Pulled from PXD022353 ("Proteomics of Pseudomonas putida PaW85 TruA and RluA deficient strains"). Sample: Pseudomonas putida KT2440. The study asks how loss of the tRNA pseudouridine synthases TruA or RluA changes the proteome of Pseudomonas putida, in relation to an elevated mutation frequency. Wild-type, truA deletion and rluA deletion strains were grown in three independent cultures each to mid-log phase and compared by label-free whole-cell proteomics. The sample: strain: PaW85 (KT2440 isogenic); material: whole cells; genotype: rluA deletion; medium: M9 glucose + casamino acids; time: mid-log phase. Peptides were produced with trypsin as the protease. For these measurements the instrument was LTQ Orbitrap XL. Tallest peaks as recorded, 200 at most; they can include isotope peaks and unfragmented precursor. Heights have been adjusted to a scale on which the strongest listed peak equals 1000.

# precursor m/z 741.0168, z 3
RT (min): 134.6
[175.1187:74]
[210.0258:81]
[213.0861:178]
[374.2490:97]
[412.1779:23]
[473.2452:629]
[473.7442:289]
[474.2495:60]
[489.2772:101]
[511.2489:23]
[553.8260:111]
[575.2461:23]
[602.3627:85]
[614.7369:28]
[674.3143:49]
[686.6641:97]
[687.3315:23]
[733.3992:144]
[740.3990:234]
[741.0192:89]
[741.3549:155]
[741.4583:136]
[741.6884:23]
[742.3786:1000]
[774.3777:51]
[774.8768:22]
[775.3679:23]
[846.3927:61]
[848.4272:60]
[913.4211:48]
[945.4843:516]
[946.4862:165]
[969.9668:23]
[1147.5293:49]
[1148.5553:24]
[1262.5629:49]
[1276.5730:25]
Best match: YPDAQVTALDSDPDMIDKAR
Certainty: 99%
PTMs: none
Molecular formula: C94H149N25O35S
Error: -3.7 ppm
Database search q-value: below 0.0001
Protein match: Trans-aconitate methyltransferase (tam, Q88JV2)
Position in protein: 66-85
Organism: Pseudomonas putida
Observed mass: 2220.029 Da
Labelled peaks:
| m/z | ion |
|---|---|
| 175.1187 | y1 |
| 213.0861 | internal PD |
| 374.2490 | y3 |
| 473.2452 | y8^2 |
| 473.7442 | y8^2+i |
| 474.2495 | y8^2+2i |
| 489.2772 | y4 |
| 511.2489 | internal PDAQV |
| 575.2461 | b5 |
| 602.3627 | y5 |
| 674.3143 | b6 |
| 686.6641 | y19^3 |
| 733.3992 | y6 |
| 741.0192 | precursor^3 |
| 741.3549 | precursor^3+i |
| 741.6884 | precursor^3+2i |
| 774.3777 | y14^2 |
| 774.8768 | y14^2+i |
| 775.3679 | b7 |
| 846.3927 | b8 |
| 848.4272 | y7 |
| 945.4843 | y8 |
| 946.4862 | y8+i |
| 1147.5293 | y10 |
| 1262.5629 | y11 |
| 1276.5730 | b12 |